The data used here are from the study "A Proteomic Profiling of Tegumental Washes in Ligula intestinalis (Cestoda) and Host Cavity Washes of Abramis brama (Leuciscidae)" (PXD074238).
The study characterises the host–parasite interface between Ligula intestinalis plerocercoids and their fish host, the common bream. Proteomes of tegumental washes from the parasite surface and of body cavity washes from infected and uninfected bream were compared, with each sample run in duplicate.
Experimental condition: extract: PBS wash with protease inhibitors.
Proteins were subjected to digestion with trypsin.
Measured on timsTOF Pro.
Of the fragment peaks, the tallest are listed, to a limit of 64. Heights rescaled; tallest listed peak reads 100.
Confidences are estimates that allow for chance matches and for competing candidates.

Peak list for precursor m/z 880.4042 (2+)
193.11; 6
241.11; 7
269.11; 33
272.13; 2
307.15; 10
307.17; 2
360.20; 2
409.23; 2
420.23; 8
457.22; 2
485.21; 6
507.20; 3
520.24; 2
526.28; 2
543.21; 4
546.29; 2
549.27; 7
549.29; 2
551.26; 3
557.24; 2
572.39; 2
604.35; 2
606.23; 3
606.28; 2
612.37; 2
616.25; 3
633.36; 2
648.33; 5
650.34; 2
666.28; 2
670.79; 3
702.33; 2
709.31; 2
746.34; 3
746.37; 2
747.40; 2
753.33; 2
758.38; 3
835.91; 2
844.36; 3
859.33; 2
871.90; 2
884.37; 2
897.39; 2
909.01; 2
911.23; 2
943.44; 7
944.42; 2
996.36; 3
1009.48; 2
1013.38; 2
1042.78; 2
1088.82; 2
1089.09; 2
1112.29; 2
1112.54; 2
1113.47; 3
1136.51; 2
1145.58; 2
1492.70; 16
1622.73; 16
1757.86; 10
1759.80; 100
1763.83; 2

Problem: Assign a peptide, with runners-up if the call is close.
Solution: HMPNWSMEVVELC[+57.0215]K
Probability: 99%

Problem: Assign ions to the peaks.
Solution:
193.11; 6 [unassigned]
241.11; 7 [a2]
269.11; 33 [b2]
272.13; 2 [unassigned]
307.15; 10 [y2]
307.17; 2 [unassigned]
360.20; 2 [unassigned]
409.23; 2 [unassigned]
420.23; 8 [y3]
457.22; 2 [int(EVVE)]
485.21; 6 [unassigned]
507.20; 3 [b8^2+]
520.24; 2 [unassigned]
526.28; 2 [unassigned]
543.21; 4 [unassigned]
546.29; 2 [unassigned]
549.27; 7 [y4]
549.29; 2 [unassigned]
551.26; 3 [unassigned]
557.24; 2 [unassigned]
572.39; 2 [unassigned]
604.35; 2 [unassigned]
606.23; 3 [unassigned]
606.28; 2 [b10^2+]
612.37; 2 [unassigned]
616.25; 3 [int(PNWSM)]
633.36; 2 [unassigned]
648.33; 5 [y5]
650.34; 2 [unassigned]
666.28; 2 [b5]
670.79; 3 [b11^2+]
702.33; 2 [unassigned]
709.31; 2 [unassigned]
746.34; 3 [y12^2+]
746.37; 2 [unassigned]
747.40; 2 [y6]
753.33; 2 [unassigned]
758.38; 3 [unassigned]
835.91; 2 [unassigned]
844.36; 3 [unassigned]
859.33; 2 [unassigned]
871.90; 2 [unassigned]
884.37; 2 [unassigned]
897.39; 2 [unassigned]
909.01; 2 [unassigned]
911.23; 2 [unassigned]
943.44; 7 [unassigned]
944.42; 2 [unassigned]
996.36; 3 [b8-NH3]
1009.48; 2 [unassigned]
1013.38; 2 [b8]
1042.78; 2 [unassigned]
1088.82; 2 [unassigned]
1089.09; 2 [unassigned]
1112.29; 2 [unassigned]
1112.54; 2 [unassigned]
1113.47; 3 [unassigned]
1136.51; 2 [unassigned]
1145.58; 2 [unassigned]
1492.70; 16 [unassigned]
1622.73; 16 [y13]
1757.86; 10 [unassigned]
1759.80; 100 [p]
1763.83; 2 [unassigned]

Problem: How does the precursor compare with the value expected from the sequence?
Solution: The error is +2.7 ppm relative to the theoretical m/z of 880.4019.

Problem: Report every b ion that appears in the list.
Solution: b2, b5, b8, b10 and b11.

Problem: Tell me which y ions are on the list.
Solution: y2, y3, y4, y5, y6, y12 and y13.